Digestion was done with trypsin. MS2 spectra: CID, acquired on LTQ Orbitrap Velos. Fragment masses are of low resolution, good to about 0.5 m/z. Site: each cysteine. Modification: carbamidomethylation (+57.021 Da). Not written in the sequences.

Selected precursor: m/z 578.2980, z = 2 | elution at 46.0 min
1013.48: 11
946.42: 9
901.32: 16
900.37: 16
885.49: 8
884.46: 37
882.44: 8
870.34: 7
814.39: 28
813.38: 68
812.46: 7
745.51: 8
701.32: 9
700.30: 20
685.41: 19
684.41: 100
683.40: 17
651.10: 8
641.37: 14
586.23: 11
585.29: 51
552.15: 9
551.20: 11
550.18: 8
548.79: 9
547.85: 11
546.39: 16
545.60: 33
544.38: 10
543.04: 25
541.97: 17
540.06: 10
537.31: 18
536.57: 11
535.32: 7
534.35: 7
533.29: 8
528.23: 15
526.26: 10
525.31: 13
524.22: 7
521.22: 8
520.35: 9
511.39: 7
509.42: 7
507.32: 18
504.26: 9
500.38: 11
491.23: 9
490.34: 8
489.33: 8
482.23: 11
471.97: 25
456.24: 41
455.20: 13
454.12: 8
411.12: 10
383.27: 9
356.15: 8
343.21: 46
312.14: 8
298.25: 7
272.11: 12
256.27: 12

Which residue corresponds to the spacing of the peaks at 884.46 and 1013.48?
It works out to 129.02, which fits glutamate (E) (residue mass 129.04).

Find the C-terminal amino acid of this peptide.
That is arginine (R).

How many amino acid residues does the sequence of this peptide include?
11 amino acid residues.

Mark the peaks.
256.27 [y(2)]; 343.21 [y(3)]; 456.24 [y(4)]; 585.29 [y(5)]; 684.41 [y(6)]; 813.38 [y(7)]; 884.46 [y(8)]; 1013.48 [y(9)]; 507.32 [y(9)++]; 272.11 [b(3)]; 700.30 [b(7)]; 900.37 [b(9)]; 454.12 [b(5)-H2O]; 882.44 [b(9)-H2O]; 586.23 [y(5) 13C]; 685.41 [y(6) 13C]; 701.32 [b(7) 13C]; 814.39 [y(7) 13C]; 885.49 [y(8) 13C]

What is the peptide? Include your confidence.
AAEAEVELSAR[+10.0083], probability 0.99

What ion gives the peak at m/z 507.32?
mz=507.32; ion=y(9)++; description=the last 9 residues (EAEVELSAR), charge 2+

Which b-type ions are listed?
b3, b7 and b9.

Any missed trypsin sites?
None.